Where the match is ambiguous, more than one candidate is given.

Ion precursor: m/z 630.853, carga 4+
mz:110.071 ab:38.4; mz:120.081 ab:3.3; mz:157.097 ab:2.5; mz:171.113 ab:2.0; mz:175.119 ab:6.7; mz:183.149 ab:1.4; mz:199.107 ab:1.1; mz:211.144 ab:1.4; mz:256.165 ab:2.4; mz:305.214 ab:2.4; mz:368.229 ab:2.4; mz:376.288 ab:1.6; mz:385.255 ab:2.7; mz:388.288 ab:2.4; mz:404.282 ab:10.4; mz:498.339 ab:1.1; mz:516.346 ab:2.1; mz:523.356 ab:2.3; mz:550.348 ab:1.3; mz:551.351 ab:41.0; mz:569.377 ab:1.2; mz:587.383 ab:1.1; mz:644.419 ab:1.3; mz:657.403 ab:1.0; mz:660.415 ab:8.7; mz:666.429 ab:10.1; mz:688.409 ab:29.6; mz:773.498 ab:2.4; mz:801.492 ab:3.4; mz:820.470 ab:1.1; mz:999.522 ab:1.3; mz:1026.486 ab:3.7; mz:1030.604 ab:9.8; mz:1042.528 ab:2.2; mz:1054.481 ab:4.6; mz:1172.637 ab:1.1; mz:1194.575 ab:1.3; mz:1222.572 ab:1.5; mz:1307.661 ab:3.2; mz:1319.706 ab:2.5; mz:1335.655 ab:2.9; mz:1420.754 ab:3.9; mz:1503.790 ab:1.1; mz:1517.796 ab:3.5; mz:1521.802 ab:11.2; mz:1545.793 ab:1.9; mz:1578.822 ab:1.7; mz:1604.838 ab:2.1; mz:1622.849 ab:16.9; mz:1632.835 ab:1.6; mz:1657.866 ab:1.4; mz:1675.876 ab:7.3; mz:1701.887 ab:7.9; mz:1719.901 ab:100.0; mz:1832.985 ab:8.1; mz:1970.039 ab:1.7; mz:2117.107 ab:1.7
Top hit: [TMTpro]-VFHLPTTTFIGGQEPALPLR and a sodium ion in place of a proton (+21.982 Da), position not fixed by the fragments (0.90)
Assignments:
- imm H, 110.071
- imm F, 120.081
- int. IG, 171.113
- y1, 175.119
- int. LP-CO, 183.149
- int. PT, 199.107
- int. LP, 211.144
- tag ion, 305.214
- y3-NH3, 368.229
- a1, 376.288
- y3, 385.255
- b1, 404.282
- y4, 498.339
- a2, 523.356
- b2, 551.351
- y5, 569.377
- a3, 660.415
- y6, 666.429
- b3, 688.409
- a4, 773.498
- b4, 801.492
- y10-NH3, 1042.528
- y11, 1172.637
- y12, 1319.706
- y13, 1420.754
- y14-H2O, 1503.790
- y14, 1521.802
- y15-H2O, 1604.838
- y15, 1622.849
- y16-H2O, 1701.887
- y16, 1719.901
- y17, 1832.985
- y18, 1970.039
- y19, 2117.107

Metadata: Sample species: Rattus norvegicus. Conditions of this sample: material: hippocampus; time: aged (70 weeks old at start); tmt mix: ethanol gavage and water gavage rats; fraction: 19. The protease used was trypsin. MS/MS acquired on Q Exactive HF.